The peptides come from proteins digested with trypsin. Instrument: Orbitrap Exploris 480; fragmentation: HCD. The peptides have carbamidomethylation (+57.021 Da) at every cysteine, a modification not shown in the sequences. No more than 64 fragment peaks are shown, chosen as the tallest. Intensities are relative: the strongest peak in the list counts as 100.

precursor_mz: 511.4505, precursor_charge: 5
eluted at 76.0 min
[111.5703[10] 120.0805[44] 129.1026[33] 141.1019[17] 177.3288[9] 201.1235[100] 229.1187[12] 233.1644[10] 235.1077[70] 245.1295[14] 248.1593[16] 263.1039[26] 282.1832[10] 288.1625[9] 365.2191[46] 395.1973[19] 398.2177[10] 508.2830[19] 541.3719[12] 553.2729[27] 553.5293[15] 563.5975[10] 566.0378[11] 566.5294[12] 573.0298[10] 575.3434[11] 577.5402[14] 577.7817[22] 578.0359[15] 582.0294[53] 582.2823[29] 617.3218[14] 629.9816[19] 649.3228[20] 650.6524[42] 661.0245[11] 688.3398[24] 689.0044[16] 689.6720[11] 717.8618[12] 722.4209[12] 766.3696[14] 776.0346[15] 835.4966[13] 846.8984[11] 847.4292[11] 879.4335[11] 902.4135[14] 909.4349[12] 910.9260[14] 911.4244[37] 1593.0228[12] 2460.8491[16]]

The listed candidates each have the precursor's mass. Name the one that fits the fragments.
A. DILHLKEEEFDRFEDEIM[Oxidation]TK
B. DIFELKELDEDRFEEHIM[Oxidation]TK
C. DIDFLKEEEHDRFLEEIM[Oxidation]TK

Pick C, DIDFLKEEEHDRFLEEIM[Oxidation]TK.

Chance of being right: 0.99
Assignments: 248.1593 is y2, 395.1973 is y3, 508.2830 is y4, 766.3696 is y6, 879.4335 is y7, 649.3228 is y10++, 717.8618 is y11++, 846.8984 is y13++, 911.4244 is y14++, 650.6524 is y15+++, 688.3398 is y16+++, 229.1187 is b2, 129.1026 is y1-H2O, 902.4135 is y14-H2O++, 201.1235 is a2, 120.0805 is imm(F)